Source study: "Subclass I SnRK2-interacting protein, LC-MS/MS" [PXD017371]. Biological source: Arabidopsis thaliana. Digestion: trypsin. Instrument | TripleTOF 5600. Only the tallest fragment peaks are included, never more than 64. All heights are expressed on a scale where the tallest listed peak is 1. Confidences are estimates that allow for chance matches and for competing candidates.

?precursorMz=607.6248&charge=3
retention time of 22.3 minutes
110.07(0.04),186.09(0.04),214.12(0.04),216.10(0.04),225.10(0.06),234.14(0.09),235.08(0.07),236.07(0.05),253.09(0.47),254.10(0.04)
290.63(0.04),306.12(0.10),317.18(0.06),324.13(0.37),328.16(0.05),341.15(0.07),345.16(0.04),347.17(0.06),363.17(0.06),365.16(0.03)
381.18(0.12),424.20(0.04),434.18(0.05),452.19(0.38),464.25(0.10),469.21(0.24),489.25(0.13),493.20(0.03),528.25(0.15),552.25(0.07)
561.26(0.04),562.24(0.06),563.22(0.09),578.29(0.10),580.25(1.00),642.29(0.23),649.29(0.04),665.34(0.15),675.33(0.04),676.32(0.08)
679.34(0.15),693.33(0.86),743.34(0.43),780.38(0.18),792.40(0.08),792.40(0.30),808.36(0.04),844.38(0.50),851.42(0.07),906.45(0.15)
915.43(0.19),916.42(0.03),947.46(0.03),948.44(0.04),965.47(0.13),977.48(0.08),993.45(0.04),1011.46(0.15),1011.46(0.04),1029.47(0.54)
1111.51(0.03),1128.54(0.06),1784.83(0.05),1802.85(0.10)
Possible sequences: {"DHAQQIVNATTNFM[Oxidation]SK": 0.99}
Mass error: +0.2 ppm
Bond coverage: 13 of 15
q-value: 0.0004
Order not fixed by the main ion series: D1-H2, S15-K16
Marked peaks:
110.07(0.04) "imm. H",186.09(0.04) "int NA",214.12(0.04) "int VN",216.10(0.04) "none",225.10(0.06) "a2",234.14(0.09) "y2",235.08(0.07) "b2-H2O",236.07(0.05) "none",253.09(0.47) "b2",254.10(0.04) "none"
290.63(0.04) "b5++",306.12(0.10) "b3-H2O",317.18(0.06) "y3-CH4SO",324.13(0.37) "b3",328.16(0.05) "int AQQ",341.15(0.07) "none",345.16(0.04) "none",347.17(0.06) "b6++",363.17(0.06) "y3-H2O",365.16(0.03) "none"
381.18(0.12) "y3",424.20(0.04) "a4",434.18(0.05) "b4-H2O",452.19(0.38) "b4",464.25(0.10) "none",469.21(0.24) "none",489.25(0.13) "b9++",493.20(0.03) "none",528.25(0.15) "y4",552.25(0.07) "a5"
561.26(0.04) "none",562.24(0.06) "b5-H2O",563.22(0.09) "b5-NH3",578.29(0.10) "y5-CH4SO",580.25(1.00) "b5",642.29(0.23) "y5",649.29(0.04) "none",665.34(0.15) "a6",675.33(0.04) "b6-H2O",676.32(0.08) "b6-NH3"
679.34(0.15) "y6-CH4SO",693.33(0.86) "b6",743.34(0.43) "y6",780.38(0.18) "y7-CH4SO",792.40(0.08) "b7",792.40(0.30) "none",808.36(0.04) "none",844.38(0.50) "y7",851.42(0.07) "y8-CH4SO",906.45(0.15) "b8"
915.43(0.19) "y8",916.42(0.03) "none",947.46(0.03) "none",948.44(0.04) "none",965.47(0.13) "y9-CH4SO",977.48(0.08) "b9",993.45(0.04) "none",1011.46(0.15) "y9-H2O",1011.46(0.04) "none",1029.47(0.54) "y9"
1111.51(0.03) "y10-NH3",1128.54(0.06) "y10",1784.83(0.05) "none",1802.85(0.10) "none"